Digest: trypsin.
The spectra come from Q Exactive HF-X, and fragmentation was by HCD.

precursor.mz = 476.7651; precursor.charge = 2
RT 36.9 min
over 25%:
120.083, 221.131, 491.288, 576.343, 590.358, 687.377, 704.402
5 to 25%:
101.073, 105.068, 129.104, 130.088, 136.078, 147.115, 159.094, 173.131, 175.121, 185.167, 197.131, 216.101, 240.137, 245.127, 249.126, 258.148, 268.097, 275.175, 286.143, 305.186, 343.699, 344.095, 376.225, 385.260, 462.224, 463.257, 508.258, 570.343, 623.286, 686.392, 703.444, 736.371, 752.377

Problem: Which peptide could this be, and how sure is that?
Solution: TFQLSTGAK (confidence 99%)

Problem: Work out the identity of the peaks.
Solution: imm(Q) at 101.073, imm(F) at 120.083, y1-H2O at 129.104, y1-NH3 at 130.088, y1 at 147.115, a2 at 221.131, b2 at 249.126, y3-NH3 at 258.148, y3 at 275.175, y7-H2O 2+ at 343.699, y4 at 376.225, y5 at 463.257, y6 at 576.343, y7-H2O at 686.392, y7-NH3 at 687.377, y7 at 704.402

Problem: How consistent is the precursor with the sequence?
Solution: m/z calculated: 476.7585. Resulting error: +13.7 ppm.

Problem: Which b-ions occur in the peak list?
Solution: b2.

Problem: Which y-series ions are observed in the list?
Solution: y1, y3, y4, y5, y6 and y7.

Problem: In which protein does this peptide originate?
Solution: Metal-dependent carboxypeptidase (KII88_07630, A0AB35G0K7, Leuconostoc gelidum), residues 51 to 59.